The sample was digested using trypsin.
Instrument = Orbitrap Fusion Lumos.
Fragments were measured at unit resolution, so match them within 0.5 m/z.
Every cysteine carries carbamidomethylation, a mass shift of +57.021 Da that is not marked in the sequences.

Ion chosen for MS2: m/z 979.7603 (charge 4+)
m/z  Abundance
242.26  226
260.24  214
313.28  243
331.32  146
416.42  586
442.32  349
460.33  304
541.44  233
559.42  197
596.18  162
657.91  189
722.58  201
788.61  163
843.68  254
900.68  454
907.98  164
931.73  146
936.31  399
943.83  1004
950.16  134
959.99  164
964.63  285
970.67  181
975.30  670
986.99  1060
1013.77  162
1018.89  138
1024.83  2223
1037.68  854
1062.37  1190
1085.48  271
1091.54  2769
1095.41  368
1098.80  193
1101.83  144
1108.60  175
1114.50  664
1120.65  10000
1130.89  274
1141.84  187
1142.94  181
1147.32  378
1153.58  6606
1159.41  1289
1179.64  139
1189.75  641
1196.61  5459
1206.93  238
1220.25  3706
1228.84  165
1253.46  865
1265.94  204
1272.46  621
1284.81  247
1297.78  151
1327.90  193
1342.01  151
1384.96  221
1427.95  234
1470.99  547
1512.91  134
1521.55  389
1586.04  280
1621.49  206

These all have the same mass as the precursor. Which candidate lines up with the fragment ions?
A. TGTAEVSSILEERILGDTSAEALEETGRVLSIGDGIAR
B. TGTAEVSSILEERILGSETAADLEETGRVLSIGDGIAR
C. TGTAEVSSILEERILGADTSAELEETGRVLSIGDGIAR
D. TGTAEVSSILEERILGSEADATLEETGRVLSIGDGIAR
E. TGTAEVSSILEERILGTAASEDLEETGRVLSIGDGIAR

Answer: C
The number of matched b and y ions is 18 for A, 19 for B, 21 for C, 19 for D and 19 for E.

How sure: 99%
Matched peaks: 416.42: y4 | 722.58: y14++ | 843.68: y16++ | 986.99: y19++ | 1037.68: y20++ | 1095.41: y21++ | 1130.89: y22++ | 1159.41: y23++ | 900.68: y26+++ | 1062.37: y30+++ | 1253.46: y36+++ | 260.24: b3 | 460.33: b5 | 242.26: b3-H2O | 313.28: b4-H2O | 943.83: y27+++ or y18++ | 975.30: prec-H2O++++